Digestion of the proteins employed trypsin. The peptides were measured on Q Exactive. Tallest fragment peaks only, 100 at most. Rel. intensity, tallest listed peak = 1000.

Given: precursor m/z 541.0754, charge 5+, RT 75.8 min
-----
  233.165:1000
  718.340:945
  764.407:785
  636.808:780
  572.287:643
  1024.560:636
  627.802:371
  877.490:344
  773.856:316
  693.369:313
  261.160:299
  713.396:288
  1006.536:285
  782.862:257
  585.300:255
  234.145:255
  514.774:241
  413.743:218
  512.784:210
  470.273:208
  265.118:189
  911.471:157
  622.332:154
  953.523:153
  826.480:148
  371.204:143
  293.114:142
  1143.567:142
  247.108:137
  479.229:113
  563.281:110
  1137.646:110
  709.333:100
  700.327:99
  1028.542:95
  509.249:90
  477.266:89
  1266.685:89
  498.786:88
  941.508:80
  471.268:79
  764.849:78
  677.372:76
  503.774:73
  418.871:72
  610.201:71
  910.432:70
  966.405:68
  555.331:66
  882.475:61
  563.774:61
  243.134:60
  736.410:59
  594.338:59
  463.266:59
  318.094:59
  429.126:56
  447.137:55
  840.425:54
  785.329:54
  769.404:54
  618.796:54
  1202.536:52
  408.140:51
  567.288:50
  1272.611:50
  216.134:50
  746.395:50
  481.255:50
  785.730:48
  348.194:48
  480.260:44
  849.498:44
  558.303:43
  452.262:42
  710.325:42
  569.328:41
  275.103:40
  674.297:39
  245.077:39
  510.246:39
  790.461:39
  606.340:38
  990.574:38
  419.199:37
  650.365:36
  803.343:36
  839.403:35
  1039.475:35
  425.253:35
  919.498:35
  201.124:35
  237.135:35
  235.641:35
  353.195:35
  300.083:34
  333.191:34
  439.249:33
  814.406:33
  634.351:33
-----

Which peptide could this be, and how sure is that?
FISGLNHLAALEYEDSDIKDVHSK
Estimated confidence: very strong
Alternative assignments: nothing close

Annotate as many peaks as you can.
201.124 [internal-IS], 216.134 [y2-H2O], 233.165 [a2], 234.145 [y2], 235.641 [y4^2], 237.135 [internal-VH], 243.134 [internal-LE], 245.077 [internal-ED], 261.160 [b2], 265.118 [internal-EY-CO], 275.103 [internal-EY-H2O], 293.114 [internal-EY], 300.083 [internal-DSD-H2O], 318.094 [internal-DSD], 348.194 [b3], 353.195 [y3-H2O], 371.204 [y3], 408.140 [internal-YED], 413.743 [y7^2], 447.137 [internal-EDSD], 452.262 [y4-H2O], 470.273 [y4], 477.266 [b9^2], 479.229 [y12^3], 480.260 [internal-KDVH], 503.774 [b10-H2O^2], 512.784 [b10^2], 514.774 [y9^2], 563.281 [y10-H2O^2], 563.774 [y10-NH3^2], 567.288 [y5-H2O], 569.328 [b11^2], 572.287 [y10^2], 585.300 [y5], 627.802 [y11-H2O^2], 636.808 [y11^2], 709.333 [y12-H2O^2], 713.396 [y6], 718.340 [y12^2], 769.404 [b7], 773.856 [y13-H2O^2], 782.862 [y13^2], 814.406 [y22^3], 826.480 [y7], 839.403 [y14^2], 941.508 [y8], 953.523 [b9], 1024.560 [b10], 1028.542 [y9], 1137.646 [b11], 1143.567 [y10], 1266.685 [b12], 1272.611 [y11]

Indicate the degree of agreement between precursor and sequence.
m/z calculated: 541.0752. Resulting error: +0.4 ppm.

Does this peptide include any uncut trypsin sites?
Cleavage did not occur after K19; the total is 1.

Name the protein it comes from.
Putative vitellogenin-2 (A0A4D5RGL4, Ixodes scapularis), residues 319 to 342; it is shared, with other genes numbering 2.

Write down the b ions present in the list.
b2, b3, b7, b9, b10, b11 and b12.